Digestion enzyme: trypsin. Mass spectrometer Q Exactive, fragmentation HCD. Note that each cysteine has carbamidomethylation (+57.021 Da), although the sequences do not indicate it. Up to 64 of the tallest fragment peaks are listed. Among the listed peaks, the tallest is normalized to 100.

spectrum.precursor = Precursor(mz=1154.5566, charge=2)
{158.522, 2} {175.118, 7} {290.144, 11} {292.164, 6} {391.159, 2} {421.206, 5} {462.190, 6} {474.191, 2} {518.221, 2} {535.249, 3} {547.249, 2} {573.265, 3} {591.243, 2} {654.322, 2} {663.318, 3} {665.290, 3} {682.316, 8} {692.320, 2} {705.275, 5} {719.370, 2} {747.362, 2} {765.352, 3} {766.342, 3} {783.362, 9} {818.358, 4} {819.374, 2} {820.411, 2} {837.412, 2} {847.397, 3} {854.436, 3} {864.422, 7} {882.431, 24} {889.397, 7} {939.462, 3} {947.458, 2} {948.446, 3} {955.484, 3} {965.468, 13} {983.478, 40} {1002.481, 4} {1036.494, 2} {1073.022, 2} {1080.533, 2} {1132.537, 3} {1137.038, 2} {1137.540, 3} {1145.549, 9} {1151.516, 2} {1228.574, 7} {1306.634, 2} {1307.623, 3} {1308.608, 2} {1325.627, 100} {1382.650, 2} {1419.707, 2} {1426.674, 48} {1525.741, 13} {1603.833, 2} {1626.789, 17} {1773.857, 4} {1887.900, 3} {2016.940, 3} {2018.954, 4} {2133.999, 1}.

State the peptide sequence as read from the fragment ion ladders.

Precursor m/z 1154.5566 at 2+ works out to 2307.099 Da neutral mass.

y ladder as read from the C-terminus, with water plus a proton (19.018) as the base:
y1 175.118: +156.100 = R
y2 290.144: +115.026 = D
y4 462.190: +172.046 = a gap that may be D + G (this step gives no order)
y6 705.275: +243.085 = a gap that may be D + Q, or E + N, or G + W (this step gives no order)
y7 818.358: +113.083 = L/I
y8 889.397: +71.039 = A
y9 1002.481: +113.084 = L/I
y11 1228.574: +226.093 = a gap that may be E + P (this step gives no order)
y12 1325.627: +97.053 = P
y13 1426.674: +101.047 = T
y14 1525.741: +99.067 = V
y15 1626.789: +101.048 = T
y16 1773.857: +147.068 = F
y17 1887.900: +114.043 = N
y18 2016.940: +129.040 = E
What is left from the last y ion to MH+: 291.17 = a gap that may be K + Y (this step gives no order)

Take a proton (1.007) as the start and read the b series from the N-terminus:
b2 292.164: +291.157 = a gap that may be K + Y (this step gives no order)
b3 421.206: +129.042 = E
b4 535.249: +114.043 = N
b5 682.316: +147.067 = F
b6 783.362: +101.046 = T
b7 882.431: +99.069 = V
b8 983.478: +101.047 = T
b9 1080.533: +97.055 = P
b11 1306.634: +226.101 = a gap that may be E + P (this step gives no order)
b12 1419.707: +113.073 = L/I
b14 1603.833: +184.126 = a gap that may be A + L/I (this step gives no order)
b ion 2018.954: +415.121 = an unassigned stretch
b ion 2133.999: +115.045 = D
Step from the last b ion to MH+ less water: 156.10 = R

These steps get as far as <291.157>ENFTVTP<226.101>LAL<243.085><172.046>DR, leaving the gaps open. Leu and Ile weigh the same, so both are written L.

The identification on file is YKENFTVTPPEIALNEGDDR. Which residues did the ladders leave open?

291.157: YK, 291.158 by calculation
226.101: PE, 226.095 by calculation
243.085: NE, 243.086 by calculation
172.046: GD, 172.048 by calculation
The peptide's calculated mass is 2307.102 Da.

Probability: 99%
Identified fragments: 175.12: y1, 290.14: y2, 292.16: b2, 391.16: int ENF, 421.21: b3, 462.19: y4, 518.22: b4-NH3, 535.25: b4, 654.32: a5, 663.32: y12^2+, 665.29: b5-NH3, 682.32: b5, 705.28: y6, 765.35: b6-H2O, 766.34: b6-NH3, 783.36: b6, 818.36: y7, 854.44: a7, 864.42: b7-H2O, 882.43: b7, 889.40: y8, 955.48: a8, 965.47: b8-H2O, 983.48: b8, 1002.48: y9, 1073.02: y19^2+, 1080.53: b9, 1145.55: prec-H2O^2+, 1228.57: y11, 1306.63: b11, 1307.62: y12-H2O, 1308.61: y12-NH3, 1325.63: y12, 1419.71: b12, 1426.67: y13, 1525.74: y14, 1603.83: b14, 1626.79: y15, 1773.86: y16, 1887.90: y17, 2016.94: y18, 2018.95: b18, 2134.00: b19